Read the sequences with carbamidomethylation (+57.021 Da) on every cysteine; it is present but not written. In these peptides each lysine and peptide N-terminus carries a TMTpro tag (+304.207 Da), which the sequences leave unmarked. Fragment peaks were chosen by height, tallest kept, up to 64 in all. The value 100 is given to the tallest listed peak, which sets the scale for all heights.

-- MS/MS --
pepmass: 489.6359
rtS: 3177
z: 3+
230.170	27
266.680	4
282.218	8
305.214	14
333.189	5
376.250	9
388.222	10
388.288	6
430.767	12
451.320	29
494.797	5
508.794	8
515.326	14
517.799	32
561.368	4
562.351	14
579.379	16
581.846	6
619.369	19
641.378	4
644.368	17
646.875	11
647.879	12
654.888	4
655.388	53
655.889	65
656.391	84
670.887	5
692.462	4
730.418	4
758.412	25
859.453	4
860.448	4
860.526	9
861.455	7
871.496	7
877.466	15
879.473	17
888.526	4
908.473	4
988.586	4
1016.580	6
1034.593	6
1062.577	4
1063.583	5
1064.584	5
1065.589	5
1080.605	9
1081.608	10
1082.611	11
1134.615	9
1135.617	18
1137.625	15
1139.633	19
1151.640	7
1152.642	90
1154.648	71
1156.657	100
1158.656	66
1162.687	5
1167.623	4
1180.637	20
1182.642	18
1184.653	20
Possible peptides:
  ARENIQK | 90%
Chemical formula: C51[13C]14H113N15[15N]4O18; Precursor mass error: -0.2 ppm; Explained intensity: 17%; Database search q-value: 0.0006; Organism: Homo sapiens; Neutral mass: 1465.886 Da; Stretches of unproven order: E3-N4
Ions assigned:
266.68,b2^2
305.21,whole tag
376.25,b1
388.22,b4^2
451.32,y1
508.79,b6^2
515.33,b2-17
561.37,y2-18
562.35,y2-17
579.38,y2
644.37,b3-17
692.46,y3
758.41,b4-17
860.53,a5
871.50,b5-17
888.53,b5
988.59,a6
1016.58,b6

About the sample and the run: Sample organism: Homo sapiens. The enzyme used for digestion was trypsin. Instrument: Orbitrap Exploris 480, HCD.